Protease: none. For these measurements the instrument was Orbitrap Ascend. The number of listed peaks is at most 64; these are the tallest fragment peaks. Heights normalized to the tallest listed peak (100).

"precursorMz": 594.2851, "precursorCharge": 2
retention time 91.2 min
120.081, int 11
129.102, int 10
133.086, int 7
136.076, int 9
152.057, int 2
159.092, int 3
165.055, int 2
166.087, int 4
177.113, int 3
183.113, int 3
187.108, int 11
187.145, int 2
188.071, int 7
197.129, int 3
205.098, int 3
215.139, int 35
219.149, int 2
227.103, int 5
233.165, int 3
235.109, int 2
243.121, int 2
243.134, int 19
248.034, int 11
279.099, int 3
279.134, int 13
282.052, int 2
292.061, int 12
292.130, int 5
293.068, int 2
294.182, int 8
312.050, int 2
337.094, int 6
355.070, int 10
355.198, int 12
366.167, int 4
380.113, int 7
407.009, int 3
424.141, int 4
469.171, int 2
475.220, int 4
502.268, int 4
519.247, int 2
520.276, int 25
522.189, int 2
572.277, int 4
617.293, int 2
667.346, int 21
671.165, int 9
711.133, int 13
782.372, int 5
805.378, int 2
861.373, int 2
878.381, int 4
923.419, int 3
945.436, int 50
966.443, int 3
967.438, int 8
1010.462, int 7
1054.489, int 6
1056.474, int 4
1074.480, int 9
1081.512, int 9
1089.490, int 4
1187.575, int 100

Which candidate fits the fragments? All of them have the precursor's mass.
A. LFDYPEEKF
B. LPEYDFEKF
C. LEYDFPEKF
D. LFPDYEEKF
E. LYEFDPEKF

The answer is LEYDFPEKF, option C. Series b and y, matched ions: 3 for A, 3 for B, 8 for C, 3 for D and 5 for E.

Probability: 99%
Explained peaks: y7 (945.436) | a2 (215.139) | y4 (520.276) | y5 (667.346) | b2 (243.134) | int(PEK) (355.198) | imm. F (120.081) | y8 (1074.480) | imm. Y (136.076) | y2 (294.182) | y6 (782.372) | y8-H2O (1056.474) | y1 (166.087) | y4-H2O (502.268)